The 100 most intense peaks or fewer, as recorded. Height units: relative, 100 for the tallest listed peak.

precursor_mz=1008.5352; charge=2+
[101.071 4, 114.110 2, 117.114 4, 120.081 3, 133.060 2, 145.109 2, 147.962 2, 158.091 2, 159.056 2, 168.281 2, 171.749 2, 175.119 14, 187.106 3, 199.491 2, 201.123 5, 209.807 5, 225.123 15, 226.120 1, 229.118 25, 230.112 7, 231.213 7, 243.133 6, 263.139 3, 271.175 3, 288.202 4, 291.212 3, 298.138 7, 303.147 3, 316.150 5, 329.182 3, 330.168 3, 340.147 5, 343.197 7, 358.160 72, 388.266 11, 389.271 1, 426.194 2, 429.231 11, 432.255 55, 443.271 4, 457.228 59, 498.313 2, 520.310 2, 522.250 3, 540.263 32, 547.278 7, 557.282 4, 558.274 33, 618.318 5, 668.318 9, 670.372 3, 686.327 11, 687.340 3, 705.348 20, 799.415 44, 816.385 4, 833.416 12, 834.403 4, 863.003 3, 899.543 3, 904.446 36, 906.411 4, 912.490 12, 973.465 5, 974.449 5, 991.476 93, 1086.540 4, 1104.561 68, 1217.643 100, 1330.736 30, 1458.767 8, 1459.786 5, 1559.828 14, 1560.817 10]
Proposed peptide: [+42.0106]-SLDVTQILLSAQSADGSIR
How sure: very high, 99%
Calculated mass: 2015.0535 Da
Precursor error: +1.2 ppm
Matched intensity: 87%
Bonds covered: 16 of 18
Neutral mass: 2015.056 Da
Stretches of unproven order: S1-L2, G16-S17
Peak labels:
y12	1217.64
y10	991.48
b3	358.16
y11	1104.56
b4	457.23
y4	432.26
b7	799.42
y9	904.45
b5	558.27
b5-18	540.26
y13	1330.74
LD internal	229.12
y7	705.35
b2-18	225.12
y1	175.12
y15	1559.83
y8	833.42
a4	429.23
b6	686.33
b6-18	668.32
y5	547.28
DVT-18 internal	298.14
TQI internal	343.20
TQ internal	230.11
b2	243.13
y6	618.32
VT internal	201.12
y10-17	974.45
y10-18	973.47
DVT internal	316.15
b3-18	340.15
reporter ion	117.11
y8-17	816.39
y11-18	1086.54
y2	288.20
Q immonium	101.07
y7-18	687.34
VTQ internal	329.18
a3	330.17
y2-17	271.18
reporter ion	114.11
y1-17	158.09

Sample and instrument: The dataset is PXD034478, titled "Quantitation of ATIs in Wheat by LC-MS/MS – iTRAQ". Species in the dataset: Triticum aestivum and Triticum turgidum subsp. durum. Flour extracted with 50% 1-propanol/Tris/DTT (total extractable protein), acetone precipitation, trypsin digestion, iTRAQ 4-plex labelling, high-pH RP fractionation into 12 fractions, nanoLC on PepMap C18 with Q Exactive HF DDA. Sample conditions: material: wholemeal flour (grain); extract: total extractable protein (50% 1-propanol, Tris-HCl, DTT), tryptic peptides; itraq mix: control cultivar (114, 116) and ATI-silenced line (115, 117). Cleaved with trypsin. The peptides were measured on Q Exactive HF.